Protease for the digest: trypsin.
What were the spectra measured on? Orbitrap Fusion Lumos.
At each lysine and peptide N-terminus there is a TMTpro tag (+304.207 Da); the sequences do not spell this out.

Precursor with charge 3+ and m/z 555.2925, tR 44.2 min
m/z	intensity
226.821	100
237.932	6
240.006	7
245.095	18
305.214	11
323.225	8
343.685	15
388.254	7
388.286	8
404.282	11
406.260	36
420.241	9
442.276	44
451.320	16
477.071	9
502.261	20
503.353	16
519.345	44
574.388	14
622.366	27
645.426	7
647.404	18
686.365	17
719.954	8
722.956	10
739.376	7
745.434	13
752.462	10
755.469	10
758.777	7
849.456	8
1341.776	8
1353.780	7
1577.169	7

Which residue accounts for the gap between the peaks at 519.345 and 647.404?
A gap of 128.059 fits glutamine (Q), residue mass 128.059.

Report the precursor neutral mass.
1662.856 Da, which is the difference m/z − 1.00728 multiplied by 3.

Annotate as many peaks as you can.
442.276: y4, 686.365: y6 +PM(+15.99), 343.685: y6++, 406.260: b1 +T, 519.345: b2 +L, 647.404: b3 +Q, 849.456: b5 +SD, 622.366: y6-CH4SO, 305.214: intact tag

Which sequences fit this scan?
TLQSDEPM(+15.99)PVAR
Estimated confidence: 99%

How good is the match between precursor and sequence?
We calculate m/z 555.2930, so the error is -0.9 ppm.